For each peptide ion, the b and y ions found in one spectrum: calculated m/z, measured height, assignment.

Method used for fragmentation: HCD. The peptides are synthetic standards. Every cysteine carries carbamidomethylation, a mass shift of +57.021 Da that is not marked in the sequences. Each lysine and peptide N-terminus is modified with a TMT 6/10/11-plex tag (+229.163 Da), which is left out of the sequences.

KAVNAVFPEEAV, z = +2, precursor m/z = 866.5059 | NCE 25
m/z 118.086 I 1 y1
m/z 189.123 I 1 y2
m/z 318.166 I 4 y3
m/z 521.345 I 35 b6++
m/z 544.261 I 77 y5
m/z 587.428 I 2 b1
m/z 594.879 I 100 b7++
m/z 643.405 I 4 b8++
m/z 658.465 I 2 b2
m/z 691.330 I 26 y6
m/z 707.927 I 27 b9++
m/z 757.534 I 4 b3
m/z 772.448 I 74 b10++
m/z 807.966 I 69 b11++
m/z 871.577 I 3 b4
m/z 942.614 I 6 b5
m/z 1041.682 I 29 b6
m/z 1188.750 I 53 b7
m/z 1414.846 I 2 b9

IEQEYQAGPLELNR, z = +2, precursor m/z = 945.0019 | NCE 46
m/z 175.119 I 81 y1
m/z 289.162 I 16 y2
m/z 343.254 I 81 b1
m/z 402.246 I 35 y3
m/z 435.246 I 2 y8++
m/z 472.297 I 93 b2
m/z 531.289 I 7 y4
m/z 600.355 I 59 b3
m/z 644.373 I 2 y5
m/z 729.398 I 100 b4
m/z 741.425 I 9 y6
m/z 798.447 I 10 y7
m/z 869.484 I 8 y8
m/z 892.461 I 28 b5
m/z 997.543 I 3 y9
m/z 1020.520 I 16 b6
m/z 1091.557 I 7 b7
m/z 1148.578 I 10 b8
m/z 1160.606 I 5 y10
m/z 1289.648 I 1 y11
m/z 1417.707 I 1 y12
m/z 1546.750 I 1 y13

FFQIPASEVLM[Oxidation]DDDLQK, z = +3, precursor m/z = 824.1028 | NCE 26
m/z 376.276 I 56 y1
m/z 504.334 I 52 y2
m/z 555.271 I 9 y7++
m/z 611.813 I 13 y8++
m/z 617.418 I 23 y3
m/z 652.366 I 18 b3
m/z 661.347 I 4 y9++
m/z 732.445 I 16 y4
m/z 765.450 I 100 b4
m/z 847.472 I 17 y5
m/z 853.429 I 9 y13++
m/z 933.540 I 13 b6
m/z 962.499 I 29 y6
m/z 1020.572 I 6 b7
m/z 1109.535 I 22 y7
m/z 1149.614 I 24 b8
m/z 1222.619 I 14 y8
m/z 1248.683 I 19 b9
m/z 1361.767 I 7 b10

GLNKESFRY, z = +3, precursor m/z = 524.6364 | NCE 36
m/z 182.081 I 12 y1
m/z 287.192 I 14 b1
m/z 338.182 I 7 y2
m/z 400.276 I 16 b2
m/z 436.292 I 37 b4++
m/z 485.251 I 6 y3
m/z 500.813 I 100 b5++
m/z 514.319 I 11 b3
m/z 529.795 I 6 y6++
m/z 544.329 I 82 b6++
m/z 572.283 I 37 y4
m/z 617.863 I 60 b7++
m/z 643.359 I 10 y8++
m/z 701.325 I 12 y5

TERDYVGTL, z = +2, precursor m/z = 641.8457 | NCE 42
m/z 132.102 I 18 y1
m/z 233.150 I 20 y2
m/z 290.171 I 1 y3
m/z 331.218 I 8 b1
m/z 366.198 I 100 b4++
m/z 447.730 I 20 b5++
m/z 460.260 I 17 b2
m/z 497.264 I 10 b6++
m/z 525.775 I 18 b7++
m/z 576.298 I 10 b8++
m/z 616.362 I 3 b3
m/z 731.389 I 8 b4
m/z 823.431 I 8 y7
m/z 894.452 I 8 b5
m/z 952.473 I 6 y8
m/z 993.520 I 2 b6
m/z 1050.542 I 2 b7

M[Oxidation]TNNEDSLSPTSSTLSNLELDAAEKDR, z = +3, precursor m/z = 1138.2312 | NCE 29
m/z 175.119 I 33 y1
m/z 324.206 I 17 y3++
m/z 459.764 I 100 y6++
m/z 573.819 I 17 y8++
m/z 795.420 I 8 y12++
m/z 902.486 I 8 y14++
m/z 918.521 I 25 y6
m/z 950.409 I 25 b6
m/z 989.518 I 17 y16++
m/z 1033.548 I 17 y7
m/z 1037.441 I 17 b7
m/z 1088.568 I 50 y18++
m/z 1146.632 I 17 y8
m/z 1150.525 I 25 b8
m/z 1232.142 I 42 y21++
m/z 1237.557 I 50 b9
m/z 1275.674 I 25 y9
m/z 1289.656 I 8 y22++
m/z 1388.758 I 8 y10
m/z 1502.801 I 17 y11
m/z 1589.833 I 25 y12
m/z 1619.787 I 8 b26++

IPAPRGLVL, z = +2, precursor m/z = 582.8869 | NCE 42
m/z 132.102 I 3 y1
m/z 231.170 I 18 y2
m/z 343.254 I 72 b1
m/z 344.254 I 8 y3
m/z 382.753 I 9 b5++
m/z 411.263 I 5 b6++
m/z 411.763 I 2 y8++
m/z 440.307 I 4 b2
m/z 467.805 I 4 b7++
m/z 511.344 I 34 b3
m/z 517.340 I 3 b8++
m/z 557.377 I 1 y5
m/z 608.397 I 1 b4
m/z 654.430 I 12 y6
m/z 725.467 I 5 y7
m/z 822.520 I 100 y8

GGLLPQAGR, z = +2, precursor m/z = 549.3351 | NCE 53
m/z 175.119 I 34 y1
m/z 232.140 I 9 y2
m/z 287.192 I 10 b1
m/z 303.178 I 11 y3
m/z 321.190 I 2 y6++
m/z 344.213 I 65 b2
m/z 431.236 I 2 y4
m/z 457.297 I 100 b3
m/z 528.289 I 17 y5
m/z 570.381 I 43 b4
m/z 641.373 I 2 y6

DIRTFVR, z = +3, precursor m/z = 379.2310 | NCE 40
m/z 175.119 I 50 y1
m/z 274.187 I 11 y2
m/z 307.695 I 6 b3++
m/z 339.706 I 5 y5++
m/z 345.197 I 100 b1
m/z 358.219 I 6 b4++
m/z 396.248 I 47 y6++
m/z 421.256 I 16 y3
m/z 431.753 I 2 b5++
m/z 458.281 I 8 b2
m/z 522.303 I 22 y4

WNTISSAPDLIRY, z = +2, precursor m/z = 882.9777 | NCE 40
m/z 182.081 I 2 y1
m/z 338.182 I 20 y2
m/z 416.250 I 48 b1
m/z 451.266 I 10 y3
m/z 530.292 I 46 b2
m/z 564.350 I 100 y4
m/z 631.340 I 58 b3
m/z 679.377 I 2 y5
m/z 744.424 I 25 b4
m/z 776.430 I 12 y6
m/z 792.441 I 2 b12++
m/z 831.456 I 19 b5
m/z 847.467 I 7 y7
m/z 918.488 I 17 b6
m/z 934.499 I 5 y8
m/z 989.525 I 15 b7
m/z 1021.531 I 11 y9
m/z 1134.615 I 7 y10
m/z 1201.605 I 14 b9
m/z 1235.663 I 5 y11
m/z 1314.689 I 2 b10
m/z 1349.706 I 6 y12

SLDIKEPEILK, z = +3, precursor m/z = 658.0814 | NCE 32
m/z 317.202 I 2 b1
m/z 376.276 I 6 y1
m/z 430.286 I 1 b2
m/z 489.360 I 4 y2
m/z 508.331 I 4 b5++
m/z 545.313 I 11 b3
m/z 572.853 I 22 b6++
m/z 602.444 I 4 y3
m/z 657.924 I 100 y7++
m/z 685.900 I 7 b8++
m/z 714.466 I 19 y8++
m/z 742.442 I 4 b9++
m/z 771.979 I 2 y9++
m/z 798.984 I 3 b10++
m/z 828.539 I 14 y5
m/z 957.582 I 2 y6
m/z 1144.698 I 1 b6